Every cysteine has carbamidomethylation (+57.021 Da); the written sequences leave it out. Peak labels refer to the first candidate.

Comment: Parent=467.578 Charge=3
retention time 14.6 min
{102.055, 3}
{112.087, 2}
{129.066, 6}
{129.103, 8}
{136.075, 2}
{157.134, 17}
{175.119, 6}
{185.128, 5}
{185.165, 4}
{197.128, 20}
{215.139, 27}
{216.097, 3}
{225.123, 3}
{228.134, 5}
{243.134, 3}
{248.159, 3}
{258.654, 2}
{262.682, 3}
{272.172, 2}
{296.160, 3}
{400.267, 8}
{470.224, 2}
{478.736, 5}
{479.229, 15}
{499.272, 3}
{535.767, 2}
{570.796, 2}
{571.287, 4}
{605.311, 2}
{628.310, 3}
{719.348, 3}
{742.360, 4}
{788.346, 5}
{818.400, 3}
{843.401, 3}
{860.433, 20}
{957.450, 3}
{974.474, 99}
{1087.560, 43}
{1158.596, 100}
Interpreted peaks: 175.119: y1, 258.654: y4^2, 860.433: y7, 974.474: y8, 1087.560: y9, 1158.596: y10, 243.134: b2, 499.272: y4-NH3, 628.310: y5-NH3, 742.360: y6-NH3, 843.401: y7-NH3, 957.450: y8-NH3, 478.736: y8-H2O^2, 479.229: y8-NH3^2, 535.767: y9-NH3^2, 570.796: y10-H2O^2, 571.287: y10-NH3^2, 225.123: b2-H2O, 296.160: b3-H2O, 102.055: a1, 215.139: a2, 157.134: int IA-CO, 185.128: int IA, 216.097: int NT, 228.134: int IN, 112.087: imm. R-NH3
Candidates:
#1 EIAINTNEANRR (confidence 99%)
Mods: none
Backbone bonds with an ion: 6 of 11
Precursor neutral mass: 1399.712 Da
Order not shown by the fragments: E1-I2, T6-E8, A9-R11

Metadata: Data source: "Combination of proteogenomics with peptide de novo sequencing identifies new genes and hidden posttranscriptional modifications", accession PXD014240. The origin of the sample is Sordaria macrospora. Recorded for this sample: strain: R19027 (wild type); genotype: wild type; genome: PRJNA391581; material: mycelium; time: 7 days; medium: BMM liquid medium; method: trypsin digestion, pH 8. The protease used was trypsin.